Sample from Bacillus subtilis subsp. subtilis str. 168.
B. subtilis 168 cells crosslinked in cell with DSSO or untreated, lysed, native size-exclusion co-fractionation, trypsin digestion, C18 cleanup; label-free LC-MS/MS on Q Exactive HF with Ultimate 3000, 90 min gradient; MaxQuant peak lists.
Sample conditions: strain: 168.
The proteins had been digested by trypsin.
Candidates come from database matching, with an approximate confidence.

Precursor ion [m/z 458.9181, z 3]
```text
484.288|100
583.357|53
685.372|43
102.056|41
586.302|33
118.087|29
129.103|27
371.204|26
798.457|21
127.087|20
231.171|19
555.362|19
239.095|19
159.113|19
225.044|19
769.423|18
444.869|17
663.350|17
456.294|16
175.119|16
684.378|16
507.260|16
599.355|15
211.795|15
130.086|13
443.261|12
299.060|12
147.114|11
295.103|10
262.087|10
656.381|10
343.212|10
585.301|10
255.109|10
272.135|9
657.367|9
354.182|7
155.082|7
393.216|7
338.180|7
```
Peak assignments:
147.114: y1 +K
393.216: y3 +M[Oxidation]V
507.260: y4 +N
663.350: y6 +GV
272.135: b2 +DR
371.204: b3 +V
484.288: b4 +L
583.357: b5 +V
769.423: b7 +EG
129.103: y1-H2O
130.086: y1-NH3
443.261: y4-CH4SO
599.355: y6-CH4SO
255.109: b2-NH3
343.212: a3
456.294: a4
555.362: a5
102.056: imm. E
First choice: DRVLVEGVNM[Oxidation]VK (prob. 0.99)
Precursor error: -0.9 ppm
Matched intensity: 53%
Bonds covered: 9 of 11
Taxon: Bacillus subtilis
Precursor neutral mass: 1373.732 Da
Order taken from the database: D1-R2, M10-V11